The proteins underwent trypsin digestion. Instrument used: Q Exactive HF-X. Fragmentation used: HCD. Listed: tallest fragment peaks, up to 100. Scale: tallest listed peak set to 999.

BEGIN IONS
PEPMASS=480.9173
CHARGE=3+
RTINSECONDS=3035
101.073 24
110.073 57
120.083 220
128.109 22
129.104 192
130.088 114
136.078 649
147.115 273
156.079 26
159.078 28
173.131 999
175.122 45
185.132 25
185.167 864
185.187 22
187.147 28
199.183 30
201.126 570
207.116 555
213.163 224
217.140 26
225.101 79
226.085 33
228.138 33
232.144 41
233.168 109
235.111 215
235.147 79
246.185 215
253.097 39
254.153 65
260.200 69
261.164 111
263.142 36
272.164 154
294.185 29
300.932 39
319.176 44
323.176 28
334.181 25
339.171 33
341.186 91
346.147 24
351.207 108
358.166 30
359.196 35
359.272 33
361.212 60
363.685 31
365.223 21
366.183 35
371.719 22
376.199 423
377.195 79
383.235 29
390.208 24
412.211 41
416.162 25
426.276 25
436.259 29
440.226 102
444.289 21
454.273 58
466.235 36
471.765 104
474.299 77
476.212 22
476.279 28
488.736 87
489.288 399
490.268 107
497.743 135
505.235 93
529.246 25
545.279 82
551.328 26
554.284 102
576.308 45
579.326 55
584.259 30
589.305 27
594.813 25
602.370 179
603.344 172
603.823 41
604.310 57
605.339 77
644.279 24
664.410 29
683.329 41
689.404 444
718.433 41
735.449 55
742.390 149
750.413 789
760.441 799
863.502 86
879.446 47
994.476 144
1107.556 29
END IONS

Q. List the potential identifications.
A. AYVLN(deam)HYLDGFK - 99%

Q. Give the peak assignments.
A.
y1+ 147.115
y2+ 294.185
y3+ 351.207
y4+ 466.235
y5+ 579.326
y6+ 742.390
y7+ 879.446
y7++ 440.226
y8+ 994.476
y8++ 497.743
y9+ 1107.556
y9++ 554.284
y10++ 603.823
b2+ 235.111
b3+ 334.181
y1-H2O+ 129.104
y1-NH3+ 130.088
y8-H2O++ 488.736
y9-H2O++ 545.279
y10-H2O++ 594.813
a2+ 207.116
int. LN(deam)H 366.183
int. N(deam)HY 416.162
int. LN(deam)HY 529.246
immonium H 110.073
immonium F 120.083
immonium Y 136.078

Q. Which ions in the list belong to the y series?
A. y1, y2, y3, y4, y5, y6, y7, y8, y9 and y10.

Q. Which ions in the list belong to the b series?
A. b2 and b3.

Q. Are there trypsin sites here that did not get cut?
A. The peptide contains none.

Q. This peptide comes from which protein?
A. Oligopeptidase F (pepF, A0AAW8RD62, Carnobacterium divergens), residues 445 to 456 (other genes whose proteins hold it: 1).